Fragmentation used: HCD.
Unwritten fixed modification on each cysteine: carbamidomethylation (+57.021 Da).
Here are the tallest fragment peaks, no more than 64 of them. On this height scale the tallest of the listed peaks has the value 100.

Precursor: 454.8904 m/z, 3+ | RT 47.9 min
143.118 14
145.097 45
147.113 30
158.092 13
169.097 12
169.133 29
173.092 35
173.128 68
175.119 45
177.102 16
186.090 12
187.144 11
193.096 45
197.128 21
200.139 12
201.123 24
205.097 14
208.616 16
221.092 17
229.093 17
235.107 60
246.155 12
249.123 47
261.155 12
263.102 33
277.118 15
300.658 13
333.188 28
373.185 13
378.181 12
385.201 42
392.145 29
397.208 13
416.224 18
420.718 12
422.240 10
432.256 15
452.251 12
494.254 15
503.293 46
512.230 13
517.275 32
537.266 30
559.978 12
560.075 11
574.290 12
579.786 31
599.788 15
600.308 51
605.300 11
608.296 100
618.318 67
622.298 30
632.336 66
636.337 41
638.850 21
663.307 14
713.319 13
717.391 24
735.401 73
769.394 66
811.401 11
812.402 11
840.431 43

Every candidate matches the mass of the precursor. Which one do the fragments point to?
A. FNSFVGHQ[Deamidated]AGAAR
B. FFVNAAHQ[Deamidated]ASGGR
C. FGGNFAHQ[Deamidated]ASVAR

Option C: FGGNFAHQ[Deamidated]ASVAR.

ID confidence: 0.99
Peak labels:
608.296 y12(2+)
632.336 y6
769.394 y7
503.293 y5
175.119 y1
840.431 y8
385.201 y7(2+)
579.786 y11(2+)
229.093 GGN internal
177.102 a2
599.788 y12-NH3(2+)
494.254 y9(2+)
432.256 y4
205.097 b2
158.092 y1-NH3
713.319 b7-H2O
420.718 y8(2+)
246.155 y2